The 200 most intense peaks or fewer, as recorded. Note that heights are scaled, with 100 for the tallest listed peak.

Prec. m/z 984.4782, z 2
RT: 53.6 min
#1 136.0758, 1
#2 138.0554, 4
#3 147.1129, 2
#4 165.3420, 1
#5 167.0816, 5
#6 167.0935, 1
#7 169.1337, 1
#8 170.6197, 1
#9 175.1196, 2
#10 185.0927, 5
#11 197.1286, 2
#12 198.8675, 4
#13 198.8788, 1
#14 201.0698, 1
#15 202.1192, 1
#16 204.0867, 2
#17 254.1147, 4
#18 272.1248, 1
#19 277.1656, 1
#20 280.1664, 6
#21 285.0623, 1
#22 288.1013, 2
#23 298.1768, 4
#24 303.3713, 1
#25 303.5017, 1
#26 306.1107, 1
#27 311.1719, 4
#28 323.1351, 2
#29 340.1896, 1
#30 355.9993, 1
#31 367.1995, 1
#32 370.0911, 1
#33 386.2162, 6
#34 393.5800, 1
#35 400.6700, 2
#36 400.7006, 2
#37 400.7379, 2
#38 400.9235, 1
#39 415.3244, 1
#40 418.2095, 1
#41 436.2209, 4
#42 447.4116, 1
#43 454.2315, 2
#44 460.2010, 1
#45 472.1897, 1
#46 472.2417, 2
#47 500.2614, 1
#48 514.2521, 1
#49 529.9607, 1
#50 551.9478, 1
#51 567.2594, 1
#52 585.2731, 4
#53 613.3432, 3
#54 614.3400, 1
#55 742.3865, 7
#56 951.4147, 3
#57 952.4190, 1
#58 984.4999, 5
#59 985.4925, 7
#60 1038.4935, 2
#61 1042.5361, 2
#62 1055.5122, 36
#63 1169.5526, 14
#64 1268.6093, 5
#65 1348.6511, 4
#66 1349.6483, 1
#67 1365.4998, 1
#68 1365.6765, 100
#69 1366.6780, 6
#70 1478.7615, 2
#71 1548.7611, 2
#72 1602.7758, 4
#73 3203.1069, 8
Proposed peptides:
* MSSPSLPVNPTDELNPNR - very strong, 99%
Modifications: none | Formula: C82H134N24O30S | Theoretical neutral mass: 1966.9418 Da | Error: +0.0 ppm | Intensity explained: 75% | Cleavages seen: 11 of 17 | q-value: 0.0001 | From protein: Tyrosine--tRNA ligase (A0A3Q0KLH2) | Residues: 856-873
Peak annotations:
y1+ 175.1196
y3+ 386.2162
y4+ 500.2614
y5+ 613.3432
y6+ 742.3865
y9+ 1055.5122
y10+ 1169.5526
y10++ 585.2731
y11+ 1268.6093
y12+ 1365.6765
y13+ 1478.7615
b3+ 306.1107
y9-NH3+ 1038.4935
y12-NH3+ 1348.6511
y14-NH3+ 1548.7611
b2-H2O+ 201.0698
b3-H2O+ 288.1013
b5-H2O+ 472.1897
internal-SP-H2O 167.0816
internal-PV-CO 169.1337
internal-SP 185.0927
internal-PV 197.1286
internal-SSP-H2O 254.1147
internal-SSP 272.1248
internal-PSL-H2O 280.1664
internal-PSL 298.1768
internal-PVN 311.1719
internal-ELNP 454.2315
y12-NH3+ iso1 1349.6483
y12+ iso1 1366.6780

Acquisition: Taxonomy: Schistosoma mansoni. Conditions of this sample: material: esophageal fragment; time: adult, 45 days after mouse infection. Proteins were subjected to digestion with trypsin.